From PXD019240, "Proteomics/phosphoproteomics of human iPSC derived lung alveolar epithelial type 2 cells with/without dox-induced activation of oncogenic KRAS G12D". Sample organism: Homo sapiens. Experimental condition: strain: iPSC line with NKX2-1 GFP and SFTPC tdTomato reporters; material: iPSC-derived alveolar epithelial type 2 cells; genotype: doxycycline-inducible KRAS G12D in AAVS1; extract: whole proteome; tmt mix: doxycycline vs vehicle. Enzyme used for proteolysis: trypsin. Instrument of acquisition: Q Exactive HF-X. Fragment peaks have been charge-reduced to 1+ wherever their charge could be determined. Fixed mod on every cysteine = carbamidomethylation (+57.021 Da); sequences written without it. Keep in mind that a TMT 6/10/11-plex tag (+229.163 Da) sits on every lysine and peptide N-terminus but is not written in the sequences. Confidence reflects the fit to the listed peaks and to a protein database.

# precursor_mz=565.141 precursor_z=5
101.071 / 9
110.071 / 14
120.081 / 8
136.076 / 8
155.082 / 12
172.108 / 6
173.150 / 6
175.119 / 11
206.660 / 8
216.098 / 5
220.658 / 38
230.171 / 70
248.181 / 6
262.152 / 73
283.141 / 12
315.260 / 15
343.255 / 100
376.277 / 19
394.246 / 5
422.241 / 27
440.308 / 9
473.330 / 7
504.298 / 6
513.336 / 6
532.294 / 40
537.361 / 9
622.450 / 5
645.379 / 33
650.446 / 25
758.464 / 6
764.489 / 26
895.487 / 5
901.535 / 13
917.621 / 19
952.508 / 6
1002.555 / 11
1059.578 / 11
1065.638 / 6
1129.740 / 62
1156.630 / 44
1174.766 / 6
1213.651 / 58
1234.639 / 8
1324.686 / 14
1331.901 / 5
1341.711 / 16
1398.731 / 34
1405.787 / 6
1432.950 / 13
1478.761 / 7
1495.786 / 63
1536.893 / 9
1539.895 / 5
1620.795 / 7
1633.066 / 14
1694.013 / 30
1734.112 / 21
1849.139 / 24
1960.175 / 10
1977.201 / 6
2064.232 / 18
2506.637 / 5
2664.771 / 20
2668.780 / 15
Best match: SSQLLSQDTSLTGKPSKK
Est. probability: 0.99
Modifications: only the fixed ones
Share of listed intensity explained: 26%
Bond coverage: 11 of 17
Residues the ladder does not order: S1-Q3, S10-L11, G13-K14, P15-K17
Annotation: 376.277 (y1), 917.621 (y4), 1331.901 (y6), 1432.950 (y7), 1633.066 (y9), 1734.112 (y10), 1849.139 (y11), 1977.201 (y12), 2064.232 (y13), 532.294 (b3), 645.379 (b4), 758.464 (b5), 1960.175 (y12-NH3), 504.298 (a3), 101.071 (immonium Q), 230.171 (whole tag)